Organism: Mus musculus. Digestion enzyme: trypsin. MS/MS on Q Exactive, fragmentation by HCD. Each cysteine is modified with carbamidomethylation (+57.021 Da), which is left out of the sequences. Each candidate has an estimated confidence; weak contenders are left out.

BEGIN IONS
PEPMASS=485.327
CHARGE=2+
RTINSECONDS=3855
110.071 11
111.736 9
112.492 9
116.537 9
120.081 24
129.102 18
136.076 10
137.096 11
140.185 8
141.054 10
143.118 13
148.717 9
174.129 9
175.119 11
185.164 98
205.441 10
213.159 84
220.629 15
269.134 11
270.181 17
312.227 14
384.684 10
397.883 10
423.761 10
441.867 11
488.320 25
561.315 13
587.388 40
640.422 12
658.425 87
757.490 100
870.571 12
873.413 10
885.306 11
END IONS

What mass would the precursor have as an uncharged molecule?
Evaluating 2 × (m/z − 1.00728) gives 968.639 Da.

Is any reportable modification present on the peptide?
No modification to report.

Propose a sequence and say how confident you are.
VLVAVLLSR
Probability correct: 0.99

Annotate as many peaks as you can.
y1 at 175.12, a2 at 185.16, b2 at 213.16, int(VAV) at 270.18, b3 at 312.23, y4 at 488.32, y5 at 587.39, y6-H2O at 640.42, y6 at 658.43, y7 at 757.49, y8 at 870.57

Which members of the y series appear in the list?
y1, y4, y5, y6, y7 and y8.

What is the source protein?
Stalled ribosome sensor GCN1 (Gcn1, E9PVA8), residues 568 to 576.

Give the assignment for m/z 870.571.
The ion observed at m/z 870.571 is y8. It represents the last 8 residues (LVAVLLSR), charge 1+.

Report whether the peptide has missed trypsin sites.
Missed sites: 0.